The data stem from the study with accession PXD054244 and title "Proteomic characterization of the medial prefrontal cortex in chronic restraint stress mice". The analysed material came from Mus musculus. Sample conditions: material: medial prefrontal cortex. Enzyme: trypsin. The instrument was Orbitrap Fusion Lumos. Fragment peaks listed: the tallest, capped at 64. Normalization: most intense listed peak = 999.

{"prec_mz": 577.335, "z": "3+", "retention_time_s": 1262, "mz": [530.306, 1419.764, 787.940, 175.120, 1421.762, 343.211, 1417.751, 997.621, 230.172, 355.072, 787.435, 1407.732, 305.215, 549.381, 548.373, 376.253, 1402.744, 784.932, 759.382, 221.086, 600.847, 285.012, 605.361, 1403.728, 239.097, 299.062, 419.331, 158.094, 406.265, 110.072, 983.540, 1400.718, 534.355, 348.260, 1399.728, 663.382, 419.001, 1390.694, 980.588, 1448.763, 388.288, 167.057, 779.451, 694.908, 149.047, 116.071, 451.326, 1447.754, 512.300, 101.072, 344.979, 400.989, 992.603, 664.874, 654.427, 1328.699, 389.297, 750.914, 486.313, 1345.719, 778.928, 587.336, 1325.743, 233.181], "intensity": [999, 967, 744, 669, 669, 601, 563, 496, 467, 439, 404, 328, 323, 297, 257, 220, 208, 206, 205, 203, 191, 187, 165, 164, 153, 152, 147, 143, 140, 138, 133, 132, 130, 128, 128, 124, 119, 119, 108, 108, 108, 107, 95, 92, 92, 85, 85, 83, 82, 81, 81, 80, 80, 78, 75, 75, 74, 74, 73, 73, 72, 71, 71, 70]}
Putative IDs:
#1 [TMTpro]-AYK[TMTpro]GGDQQVR (0.99)
Modified residues: a TMTpro tag on the N-terminus and a TMTpro tag on K3
Elemental formula: C63[13C]14H126N18[15N]4O22
Calculated monoisotopic mass: 1728.9768 Da
Bond coverage: 5 of 9
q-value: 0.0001
Measured neutral mass: 1728.983 Da
Residues whose order the peaks leave open: Y2-K3, G4-D6, Q8-V9
Peak labels:
530.31  y4
175.12  y1
305.22  intact tag
376.25  b1
759.38  y7
600.85  b6++
158.09  y1-NH3
348.26  a1
512.30  y4-H2O
101.07  imm(Q)
664.87  b7++
486.31  b3++
587.34  y8-H2O++